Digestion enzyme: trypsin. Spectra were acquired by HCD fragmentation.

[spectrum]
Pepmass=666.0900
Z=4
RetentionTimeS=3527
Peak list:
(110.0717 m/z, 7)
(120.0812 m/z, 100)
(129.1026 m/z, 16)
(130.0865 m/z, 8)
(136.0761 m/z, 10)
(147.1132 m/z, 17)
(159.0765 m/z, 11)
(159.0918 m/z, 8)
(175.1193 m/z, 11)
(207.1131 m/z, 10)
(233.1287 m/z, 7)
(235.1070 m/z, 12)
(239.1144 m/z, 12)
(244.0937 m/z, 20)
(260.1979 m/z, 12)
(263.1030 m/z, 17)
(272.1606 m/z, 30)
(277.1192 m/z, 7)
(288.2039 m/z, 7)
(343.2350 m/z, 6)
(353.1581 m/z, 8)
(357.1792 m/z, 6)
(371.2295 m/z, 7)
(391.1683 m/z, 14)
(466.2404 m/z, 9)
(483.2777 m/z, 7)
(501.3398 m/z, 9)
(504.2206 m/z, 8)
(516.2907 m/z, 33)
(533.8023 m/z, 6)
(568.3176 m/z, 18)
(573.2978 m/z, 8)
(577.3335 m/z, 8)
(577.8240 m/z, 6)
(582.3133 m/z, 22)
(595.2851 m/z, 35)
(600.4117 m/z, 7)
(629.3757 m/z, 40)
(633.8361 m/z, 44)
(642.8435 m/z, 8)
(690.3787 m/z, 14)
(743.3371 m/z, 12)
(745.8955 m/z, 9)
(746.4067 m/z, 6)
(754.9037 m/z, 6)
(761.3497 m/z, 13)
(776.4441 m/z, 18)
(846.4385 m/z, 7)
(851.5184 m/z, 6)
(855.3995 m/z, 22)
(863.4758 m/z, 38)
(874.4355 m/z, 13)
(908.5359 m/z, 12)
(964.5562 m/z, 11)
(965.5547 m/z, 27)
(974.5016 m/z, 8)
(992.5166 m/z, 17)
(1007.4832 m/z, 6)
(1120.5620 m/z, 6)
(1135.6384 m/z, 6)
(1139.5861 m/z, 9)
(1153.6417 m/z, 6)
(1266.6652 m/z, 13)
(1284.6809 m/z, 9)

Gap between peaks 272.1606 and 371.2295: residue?
A gap of 99.0689 fits valine (V), residue mass 99.0684.

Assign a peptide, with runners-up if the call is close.
TGLVSDMGIFDQIMSTGGGGHVQLLK (near certain, 99%)

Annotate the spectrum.
y1: 147.1132
y2: 260.1979
y4: 501.3398
y5: 600.4117
y8: 851.5184
y9: 908.5359
y10: 965.5547
y10^2: 483.2777
y11^2: 533.8023
y12: 1153.6417
y13: 1284.6809
y13^2: 642.8435
b2: 159.0765
b3: 272.1606
b4: 371.2295
b6: 573.2978
b8: 761.3497
b9: 874.4355
y1-H2O: 129.1026
y1-NH3: 130.0865
y12-H2O: 1135.6384
y12-H2O^2: 568.3176
y13-H2O: 1266.6652
y13-H2O^2: 633.8361
y14-H2O^2: 690.3787
y15-NH3^2: 754.9037
b8-H2O: 743.3371
a4: 343.2350
a9: 846.4385
int FD-CO: 235.1070
int DQ: 244.0937
int FD: 263.1030
int DQI: 357.1792
H immonium: 110.0717
F immonium: 120.0812

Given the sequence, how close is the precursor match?
Calc. m/z 666.0898, error +0.3 ppm.